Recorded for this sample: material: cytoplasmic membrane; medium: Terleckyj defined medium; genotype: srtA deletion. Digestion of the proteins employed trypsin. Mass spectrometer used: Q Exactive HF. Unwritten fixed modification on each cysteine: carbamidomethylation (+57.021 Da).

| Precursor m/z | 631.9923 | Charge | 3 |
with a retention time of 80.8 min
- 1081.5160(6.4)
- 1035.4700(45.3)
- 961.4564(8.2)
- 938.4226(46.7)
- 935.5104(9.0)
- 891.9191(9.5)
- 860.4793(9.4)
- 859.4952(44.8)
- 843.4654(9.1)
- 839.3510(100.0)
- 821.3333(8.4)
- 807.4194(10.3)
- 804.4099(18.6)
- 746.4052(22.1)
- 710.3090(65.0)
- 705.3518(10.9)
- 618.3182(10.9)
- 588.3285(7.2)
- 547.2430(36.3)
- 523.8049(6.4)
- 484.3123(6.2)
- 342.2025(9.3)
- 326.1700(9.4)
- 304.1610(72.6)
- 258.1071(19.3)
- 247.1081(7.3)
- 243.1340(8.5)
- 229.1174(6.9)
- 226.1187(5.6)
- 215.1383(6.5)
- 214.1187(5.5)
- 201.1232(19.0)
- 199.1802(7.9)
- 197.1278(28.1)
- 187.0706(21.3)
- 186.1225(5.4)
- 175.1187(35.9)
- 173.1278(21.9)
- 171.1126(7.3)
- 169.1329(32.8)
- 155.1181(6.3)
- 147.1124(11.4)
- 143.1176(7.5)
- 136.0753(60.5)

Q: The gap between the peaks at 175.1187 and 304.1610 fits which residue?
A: A gap of 129.0423 fits glutamate (E), residue mass 129.0426.

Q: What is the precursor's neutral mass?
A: The m/z less the proton mass (1.00728), all multiplied by 3, is 1892.955 Da.

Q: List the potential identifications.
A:
1. IKELFDLPVEYQDER (0.99)

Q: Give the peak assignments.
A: immonium Y = 136.0753, int PV-CO = 169.1329, y(1) = 175.1187, int PV = 197.1278, int DL-CO = 201.1232, int EL-CO = 215.1383, int DL = 229.1174, int EL = 243.1340, y(2) = 304.1610, int DLP = 326.1700, b(4) = 484.3123, y(4) = 547.2430, y(5) = 710.3090, b(6) = 746.4052, y(6)-H2O = 821.3333, y(6) = 839.3510, b(7) = 859.4952, y(7) = 938.4226, y(8) = 1035.4700

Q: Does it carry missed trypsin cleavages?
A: Yes, 1; the enzyme did not cut after K2.

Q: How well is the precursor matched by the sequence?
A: The calculated m/z equals 631.9913; accordingly, the error equals +1.6 ppm.